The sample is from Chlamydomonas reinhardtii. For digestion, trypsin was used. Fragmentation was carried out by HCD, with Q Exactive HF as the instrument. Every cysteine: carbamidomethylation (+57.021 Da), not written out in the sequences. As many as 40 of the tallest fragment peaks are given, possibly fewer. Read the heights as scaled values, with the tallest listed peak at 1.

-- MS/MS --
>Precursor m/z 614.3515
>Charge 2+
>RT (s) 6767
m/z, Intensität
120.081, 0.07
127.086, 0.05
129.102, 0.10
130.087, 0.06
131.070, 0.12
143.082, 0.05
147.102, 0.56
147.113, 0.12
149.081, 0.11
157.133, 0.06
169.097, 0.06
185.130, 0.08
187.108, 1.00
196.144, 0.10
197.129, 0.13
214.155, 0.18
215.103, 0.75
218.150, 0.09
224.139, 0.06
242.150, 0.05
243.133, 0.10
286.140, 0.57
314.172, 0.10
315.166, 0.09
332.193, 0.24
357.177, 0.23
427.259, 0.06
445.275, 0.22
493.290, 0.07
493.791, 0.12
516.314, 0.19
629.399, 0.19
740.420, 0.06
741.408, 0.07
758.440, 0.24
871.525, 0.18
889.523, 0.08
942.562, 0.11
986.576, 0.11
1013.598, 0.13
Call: DVAALELALNAK (0.99)
Modifications: none; Theoretical neutral mass: 1226.6871 Da; Mass error: +1.1 ppm; Matched intensity: 73%; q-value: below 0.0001; Precursor neutral mass: 1226.688 Da; Residues whose order the peaks leave open: D1-V2
Identified fragments:
147.113 y1
218.150 y2
332.193 y3
445.275 y4
516.314 y5
629.399 y6
758.440 y7
871.525 y8
942.562 y9
1013.598 y10
215.103 b2
286.140 b3
357.177 b4
129.102 y1-H2O
130.087 y1-NH3
315.166 y3-NH3
741.408 y7-NH3
427.259 y8-H2O^2
187.108 a2
143.082 internal-AA
157.133 internal-AL-CO
185.130 internal-AL
242.150 internal-VAA
243.133 internal-LE
314.172 internal-ALE